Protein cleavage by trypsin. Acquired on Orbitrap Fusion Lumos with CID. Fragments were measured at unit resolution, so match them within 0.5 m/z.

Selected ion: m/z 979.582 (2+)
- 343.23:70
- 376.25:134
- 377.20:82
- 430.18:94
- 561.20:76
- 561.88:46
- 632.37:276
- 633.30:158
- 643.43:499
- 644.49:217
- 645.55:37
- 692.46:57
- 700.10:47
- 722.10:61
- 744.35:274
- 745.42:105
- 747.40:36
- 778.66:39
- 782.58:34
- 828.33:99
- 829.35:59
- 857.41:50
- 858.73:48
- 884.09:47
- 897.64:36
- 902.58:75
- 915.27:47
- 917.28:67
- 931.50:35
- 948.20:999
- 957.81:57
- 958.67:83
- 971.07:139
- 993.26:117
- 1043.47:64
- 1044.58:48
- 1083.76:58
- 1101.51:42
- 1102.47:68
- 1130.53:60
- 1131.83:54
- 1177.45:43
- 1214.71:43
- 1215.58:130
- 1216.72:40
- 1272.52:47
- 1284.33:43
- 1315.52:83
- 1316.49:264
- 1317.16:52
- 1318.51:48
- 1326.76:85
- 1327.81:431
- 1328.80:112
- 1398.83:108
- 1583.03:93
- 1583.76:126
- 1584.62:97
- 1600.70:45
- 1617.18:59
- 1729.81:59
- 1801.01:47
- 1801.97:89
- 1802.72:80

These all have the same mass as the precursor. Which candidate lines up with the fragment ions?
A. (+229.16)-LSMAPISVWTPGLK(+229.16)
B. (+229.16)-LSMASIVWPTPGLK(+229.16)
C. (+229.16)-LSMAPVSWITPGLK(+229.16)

C - (+229.16)-LSMAPVSWITPGLK(+229.16). Matched b and y fragment ions: 11 for A, 12 for B and 17 for C.

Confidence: almost certain
Fragment annotation: 376.25 y1+ +K(+229.16); 643.43 y4+ +PGL; 744.35 y5+ +T; 857.41 y6+ +I; 1043.47 y7+ +W; 1130.53 y8+ +S; 1326.76 y10+ +PV; 343.23 b1+ +(+229.16)-L; 430.18 b2+ +S; 561.20 b3+ +M; 632.37 b4+ +A; 828.33 b6+ +PV; 1101.51 b8+ +SW; 1214.71 b9+ +I; 1315.52 b10+ +T; 1583.03 b13+ +PGL; 897.64 b7-H2O+; 644.49 y4+ isotope; 745.42 y5+ isotope; 829.35 b6+ isotope; 1044.58 y7+ isotope